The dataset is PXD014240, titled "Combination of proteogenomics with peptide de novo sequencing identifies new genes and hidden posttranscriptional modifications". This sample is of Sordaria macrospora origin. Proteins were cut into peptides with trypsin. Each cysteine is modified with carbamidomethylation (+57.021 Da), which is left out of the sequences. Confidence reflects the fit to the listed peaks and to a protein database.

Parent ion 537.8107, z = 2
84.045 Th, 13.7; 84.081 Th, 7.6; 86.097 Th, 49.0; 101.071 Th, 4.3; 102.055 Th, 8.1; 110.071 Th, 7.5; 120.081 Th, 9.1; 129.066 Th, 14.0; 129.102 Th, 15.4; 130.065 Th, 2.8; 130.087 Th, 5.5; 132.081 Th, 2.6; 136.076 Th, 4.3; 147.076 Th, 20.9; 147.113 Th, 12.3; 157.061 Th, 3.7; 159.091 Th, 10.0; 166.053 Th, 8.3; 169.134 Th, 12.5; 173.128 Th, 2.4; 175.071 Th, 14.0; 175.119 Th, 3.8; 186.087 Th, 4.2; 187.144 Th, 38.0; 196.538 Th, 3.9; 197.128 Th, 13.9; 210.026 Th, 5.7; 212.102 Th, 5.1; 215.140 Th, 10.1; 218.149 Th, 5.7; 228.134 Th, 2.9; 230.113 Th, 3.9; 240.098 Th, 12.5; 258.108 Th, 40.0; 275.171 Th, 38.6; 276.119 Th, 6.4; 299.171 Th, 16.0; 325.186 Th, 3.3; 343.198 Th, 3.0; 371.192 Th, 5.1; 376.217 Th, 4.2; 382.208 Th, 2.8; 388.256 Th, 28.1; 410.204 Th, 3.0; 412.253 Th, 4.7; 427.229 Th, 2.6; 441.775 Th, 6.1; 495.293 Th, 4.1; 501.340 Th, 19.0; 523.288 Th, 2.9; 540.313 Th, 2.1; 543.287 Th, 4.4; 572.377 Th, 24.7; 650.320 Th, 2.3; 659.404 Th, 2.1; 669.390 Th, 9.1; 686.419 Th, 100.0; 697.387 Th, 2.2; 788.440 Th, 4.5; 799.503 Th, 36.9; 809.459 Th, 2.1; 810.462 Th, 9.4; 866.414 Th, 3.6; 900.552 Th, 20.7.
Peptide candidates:
- SSTINALIGAK, 99%
Monoisotopic mass: 1073.6081 Da
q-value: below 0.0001
Measured neutral mass: 1073.607 Da
Stretches of unproven order: none
Annotation: 84.081 -> immonium K-NH3, 86.097 -> immonium L/I, 101.071 -> GA-CO internal, 129.066 -> GA internal, 129.102 -> y1-H2O, 130.087 -> y1-NH3, 147.076 -> a2, 147.113 -> y1, 157.061 -> b2-H2O, 175.071 -> b2, 186.087 -> NA internal, 187.144 -> TI-CO internal, 197.128 -> TI-H2O internal, 215.140 -> TI internal, 218.149 -> y2, 228.134 -> IN internal, 258.108 -> b3-H2O, 275.171 -> y3, 276.119 -> b3, 299.171 -> INA internal, 371.192 -> b4-H2O, 388.256 -> y4, 412.253 -> INAL internal, 441.775 -> y9-H2O^2+, 501.340 -> y5, 572.377 -> y6, 669.390 -> y7-NH3, 686.419 -> y7, 799.503 -> y8, 900.552 -> y9